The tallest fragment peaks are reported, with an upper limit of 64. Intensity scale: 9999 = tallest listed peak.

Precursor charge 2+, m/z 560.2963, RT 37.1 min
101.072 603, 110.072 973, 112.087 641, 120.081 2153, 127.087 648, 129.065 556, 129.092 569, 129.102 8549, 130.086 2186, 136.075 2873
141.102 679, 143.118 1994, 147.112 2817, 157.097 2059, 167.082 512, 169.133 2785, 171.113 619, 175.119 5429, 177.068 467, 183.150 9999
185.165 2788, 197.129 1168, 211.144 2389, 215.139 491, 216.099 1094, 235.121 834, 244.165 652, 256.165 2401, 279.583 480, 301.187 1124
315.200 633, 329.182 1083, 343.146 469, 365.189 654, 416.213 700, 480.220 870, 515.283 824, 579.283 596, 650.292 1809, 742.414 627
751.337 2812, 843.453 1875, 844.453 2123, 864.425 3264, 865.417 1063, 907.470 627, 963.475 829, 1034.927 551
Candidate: GVVLTC[+57.0215]SLDR, firm
Calculated monoisotopic mass: 1118.5754 Da
Precursor error: +2.4 ppm
Organism: Phaeodactylum tricornutum
Stretches of unproven order: G1-V2, C6-D9
Interpreted peaks:
129.10	a2
175.12	y1
864.43	y7
751.34	y6
256.17	b3
157.10	b2
650.29	y5
112.09	imm(R-NH3)

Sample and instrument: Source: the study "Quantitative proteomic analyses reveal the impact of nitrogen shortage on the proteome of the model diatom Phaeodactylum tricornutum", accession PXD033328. Species: Phaeodactylum tricornutum. Recorded for this sample: strain: Pt1 CCMP2561; material: cells; time: 7 days. Enzyme used for proteolysis: trypsin. Instrument used: Q Exactive HF. Fragmentation used: HCD.